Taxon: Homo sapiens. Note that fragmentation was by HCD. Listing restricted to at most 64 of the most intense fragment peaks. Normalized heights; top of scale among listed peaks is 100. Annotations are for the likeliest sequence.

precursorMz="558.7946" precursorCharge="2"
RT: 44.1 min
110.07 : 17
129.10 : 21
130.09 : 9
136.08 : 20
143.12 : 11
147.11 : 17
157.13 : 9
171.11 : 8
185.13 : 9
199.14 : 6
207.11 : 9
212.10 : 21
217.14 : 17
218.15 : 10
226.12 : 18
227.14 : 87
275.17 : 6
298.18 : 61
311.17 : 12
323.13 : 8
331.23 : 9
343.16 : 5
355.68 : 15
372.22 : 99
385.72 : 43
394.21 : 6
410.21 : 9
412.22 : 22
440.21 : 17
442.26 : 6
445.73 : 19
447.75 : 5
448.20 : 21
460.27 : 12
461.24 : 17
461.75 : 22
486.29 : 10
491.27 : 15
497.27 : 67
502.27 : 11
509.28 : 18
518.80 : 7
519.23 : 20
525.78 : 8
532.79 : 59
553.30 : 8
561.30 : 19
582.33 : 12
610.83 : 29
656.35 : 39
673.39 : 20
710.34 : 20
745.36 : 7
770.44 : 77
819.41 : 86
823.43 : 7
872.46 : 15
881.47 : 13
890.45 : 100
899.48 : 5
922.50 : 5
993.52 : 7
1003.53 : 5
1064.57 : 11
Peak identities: y1 at 147.11 | y2 at 275.17 | y3 at 372.22 | y4 at 509.28 | y5 at 656.35 | y6 at 819.41 | y6^2 at 410.21 | y7 at 890.45 | y7^2 at 445.73 | y8 at 1003.53 | y8^2 at 502.27 | b2 at 227.14 | b3 at 298.18 | b4 at 461.24 | b6 at 745.36 | y1-18 at 129.10 | y1-17 at 130.09 | a2 at 199.14 | internal IA-28 at 157.13 | internal IA at 185.13 | internal PQ at 226.12 | internal YFH at 448.20 | internal AYFH at 519.23 | imm. H at 110.07 | imm. Y at 136.08
ID: [+42.0106]-AIAYFHPQK (0.99)
Calculated mass: 1115.5764 Da | Mass error: -1.6 ppm | Explained intensity: 52% | Protein: tRNA (uracil-5-)-methyltransferase homolog A (TRMT2A, Q8IZ69) | Position in protein: 328-336 | Organism: Homo sapiens | Observed mass: 1115.575 Da | Residues whose order the peaks leave open: none